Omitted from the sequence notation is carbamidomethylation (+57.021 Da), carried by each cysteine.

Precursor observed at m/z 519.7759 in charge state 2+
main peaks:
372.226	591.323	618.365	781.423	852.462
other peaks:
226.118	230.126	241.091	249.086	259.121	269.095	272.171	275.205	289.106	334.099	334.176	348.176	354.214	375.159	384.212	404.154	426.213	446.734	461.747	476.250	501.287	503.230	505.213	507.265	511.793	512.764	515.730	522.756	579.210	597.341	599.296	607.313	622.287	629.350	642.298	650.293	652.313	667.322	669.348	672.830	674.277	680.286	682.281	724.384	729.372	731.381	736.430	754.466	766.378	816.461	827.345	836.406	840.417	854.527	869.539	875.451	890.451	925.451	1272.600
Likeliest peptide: WAYVFPQK
Confidence: very strong, 99%
Modifications: none
Elemental formula: C53H71N11O11
Matched intensity: 41%
Protein: Hypothetical lipoprotein (Fjoh_1393, A5FK44)
Protein positions: 227-234
Organism: Flavobacterium johnsoniae
Order taken from the database: V4-F5, P6-K8
Explained peaks: a(2) at 230.126, int AYV at 334.176, y(3)-H2O at 354.214, y(3) at 372.226, y(5) at 618.365, b(5) at 667.322, y(6) at 781.423, y(7) at 852.462

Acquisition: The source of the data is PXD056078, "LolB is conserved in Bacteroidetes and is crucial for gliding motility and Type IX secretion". The sample material stems from Flavobacterium johnsoniae. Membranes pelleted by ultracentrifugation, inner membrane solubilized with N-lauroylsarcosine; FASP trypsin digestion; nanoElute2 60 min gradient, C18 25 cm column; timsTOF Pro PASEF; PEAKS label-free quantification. Proteins were proteolysed with trypsin. MS/MS acquired on timsTOF Pro.